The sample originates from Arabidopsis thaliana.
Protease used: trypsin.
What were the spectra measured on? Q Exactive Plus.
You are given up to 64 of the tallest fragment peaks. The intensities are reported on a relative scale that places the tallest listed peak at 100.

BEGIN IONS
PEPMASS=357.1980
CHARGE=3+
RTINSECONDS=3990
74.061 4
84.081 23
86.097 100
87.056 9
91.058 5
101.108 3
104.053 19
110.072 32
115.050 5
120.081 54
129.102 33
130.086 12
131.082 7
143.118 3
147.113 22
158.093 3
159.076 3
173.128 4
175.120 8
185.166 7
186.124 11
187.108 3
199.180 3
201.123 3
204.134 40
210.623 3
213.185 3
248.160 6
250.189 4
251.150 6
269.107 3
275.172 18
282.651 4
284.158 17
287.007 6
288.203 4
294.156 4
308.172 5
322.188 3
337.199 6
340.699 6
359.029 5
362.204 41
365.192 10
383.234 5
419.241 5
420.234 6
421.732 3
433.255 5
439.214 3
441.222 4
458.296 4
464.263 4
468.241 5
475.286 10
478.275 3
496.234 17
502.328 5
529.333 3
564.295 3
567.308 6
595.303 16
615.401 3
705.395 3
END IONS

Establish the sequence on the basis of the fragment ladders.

Since the precursor at m/z 357.1980 has charge 3+, its neutral mass is 1068.572 Da.

Stepping through the y ions from the C-terminus, beginning from water plus a proton (19.018):
y1 147.113: +128.095 = K
y2 204.134: +57.021 = G
y3 275.172: +71.038 = A
y4 362.204: +87.032 = S
y5 475.286: +113.082 = L/I
y7 705.395: +230.109 = perhaps E + T, or M + V (order unknown)
The whole peptide (MH+) lies 364.18 above the last y ion, matching an unread stretch

Beginning at a proton (1.007), read the b ions from the N-terminus:
b(n) 115.050: +114.043 = a gap consistent with N, or G + G
b(n) 365.192: +250.142 = perhaps H + L/I (order unknown)
b(n) 496.234: +131.042 = M
b(n) 595.303: +99.069 = V

What the steps support is (114.043 Da)(250.142 Da)MVLSAGK; they leave the rest open. Read L as L or I.

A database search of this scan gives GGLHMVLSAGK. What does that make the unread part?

GG weighs 114.043, for the gap of 114.043.
LH weighs 250.143, for the gap of 250.142.
The whole peptide comes to 1068.575 Da, against 1068.572 measured.

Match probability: 99%
Annotation: 74.061 y1++; 84.081 Imm-K-NH3; 86.097 Imm-L/I; 87.056 a2; 101.108 Imm-K; 104.053 Imm-M; 110.072 Imm-H; 115.050 b2; 129.102 y1-H2O; 130.086 y1-NH3; 131.082 int. SA-CO; 147.113 y1; 159.076 int. SA; 173.128 int. LS-CO; 186.124 y2-H2O; 187.108 y2-NH3; 201.123 int. LS; 204.134 y2; 251.150 int. LH; 269.107 int. HM; 275.172 y3; 308.172 int. GLH; 337.199 a4; 362.204 y4; 365.192 b4; 421.732 y8++; 439.214 int. GLHM; 468.241 a5; 475.286 y5; 478.275 y9++; 496.234 b5; 567.308 a6; 595.303 b6; 705.395 y7